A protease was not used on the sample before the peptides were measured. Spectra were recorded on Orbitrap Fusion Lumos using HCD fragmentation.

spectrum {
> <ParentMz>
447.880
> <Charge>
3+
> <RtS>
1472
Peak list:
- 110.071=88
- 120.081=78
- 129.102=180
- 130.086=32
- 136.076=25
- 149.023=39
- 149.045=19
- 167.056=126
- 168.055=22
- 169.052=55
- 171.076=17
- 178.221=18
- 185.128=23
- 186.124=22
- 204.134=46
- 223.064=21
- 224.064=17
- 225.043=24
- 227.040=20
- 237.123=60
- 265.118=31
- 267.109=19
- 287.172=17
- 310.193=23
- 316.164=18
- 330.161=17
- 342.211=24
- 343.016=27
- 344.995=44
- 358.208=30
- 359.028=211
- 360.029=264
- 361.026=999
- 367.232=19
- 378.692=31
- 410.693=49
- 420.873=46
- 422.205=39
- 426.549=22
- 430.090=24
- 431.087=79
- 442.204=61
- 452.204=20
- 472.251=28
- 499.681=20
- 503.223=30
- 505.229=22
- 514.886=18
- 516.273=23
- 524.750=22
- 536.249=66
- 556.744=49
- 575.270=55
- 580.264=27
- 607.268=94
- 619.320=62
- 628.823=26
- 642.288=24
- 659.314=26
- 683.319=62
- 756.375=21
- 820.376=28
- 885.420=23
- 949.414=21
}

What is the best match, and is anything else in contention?
KTYEHFNAM[+15.9949]GK
Probability: 99%
Other candidates: none in contention

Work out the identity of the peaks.
- immonium H, 110.071
- immonium F, 120.081
- y1-H2O, 129.102
- y1-NH3, 130.086
- immonium Y, 136.076
- y2-H2O, 186.124
- y2, 204.134
- y3-CH4SO, 287.172
- b5²⁺, 330.161
- y4-CH4SO, 358.208
- y7-CH4SO²⁺, 378.692
- y7²⁺, 410.693
- y4, 422.205
- parent-CH4SO³⁺, 426.549
- parent-NH3³⁺, 442.204
- b7-NH3²⁺, 452.204
- y5-CH4SO, 472.251
- b4-NH3, 505.229
- y9-CH4SO²⁺, 524.750
- y5, 536.249
- y9²⁺, 556.744
- y10-CH4SO²⁺, 575.270
- y10²⁺, 607.268
- y6-CH4SO, 619.320
- b5-NH3, 642.288
- b5, 659.314
- y6, 683.319
- y7-CH4SO, 756.375
- y7, 820.376
- y8-CH4SO, 885.420
- y8, 949.414

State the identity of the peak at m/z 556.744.
m/z 556.744 is assigned as y9²⁺, that is, the last 9 residues (YEHFNAMGK), charge 2+.

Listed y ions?
y2, y4, y5, y6, y7, y8, y9 and y10.

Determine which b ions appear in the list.
b5.